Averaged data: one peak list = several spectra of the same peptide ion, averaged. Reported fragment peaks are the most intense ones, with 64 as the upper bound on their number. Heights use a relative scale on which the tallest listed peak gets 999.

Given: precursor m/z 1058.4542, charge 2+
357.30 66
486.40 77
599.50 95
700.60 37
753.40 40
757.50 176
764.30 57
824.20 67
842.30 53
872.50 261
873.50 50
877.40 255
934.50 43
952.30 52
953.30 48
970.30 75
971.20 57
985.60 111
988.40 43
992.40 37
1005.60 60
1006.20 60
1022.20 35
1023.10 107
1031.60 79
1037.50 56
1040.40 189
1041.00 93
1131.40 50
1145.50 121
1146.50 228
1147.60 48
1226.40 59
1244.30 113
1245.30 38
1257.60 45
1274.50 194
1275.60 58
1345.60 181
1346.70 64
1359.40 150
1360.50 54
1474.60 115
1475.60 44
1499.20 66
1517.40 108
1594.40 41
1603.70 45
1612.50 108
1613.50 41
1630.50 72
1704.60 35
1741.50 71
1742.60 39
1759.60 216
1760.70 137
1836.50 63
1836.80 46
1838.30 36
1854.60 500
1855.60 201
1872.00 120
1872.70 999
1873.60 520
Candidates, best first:
1. C[+57.0215]TWGDHC[+57.0215]NFSHDIELPK: very high, 98%
Mods: carbamidomethylation on C1 and carbamidomethylation on C7; Chemical formula: C91H130N26O29S2; Calculated mass: 2114.8938 Da; Share of listed intensity explained: 50%; Order taken from the database: C1-T2, W3-H6, C7-D12
Peak assignments:
357.30,y(3)
486.40,y(4)
599.50,y(5)
757.50,b(6)
985.60,b(16)²⁺
1359.40,y(11)
1360.50,y(11) 13C
1517.40,b(12)
1612.50,b(13)-H2O
1630.50,b(13)
1741.50,b(14)-H2O
1759.60,b(14)
1760.70,b(14) 13C
1836.80,y(15)-H2O
1854.60,y(15)
1855.60,y(15) 13C
1872.70,b(15)
1873.60,b(15) 13C

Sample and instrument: The biological source of the sample is Rattus norvegicus. Fragmentation used: CID. The fragment scans are low resolution (about ±0.5 m/z).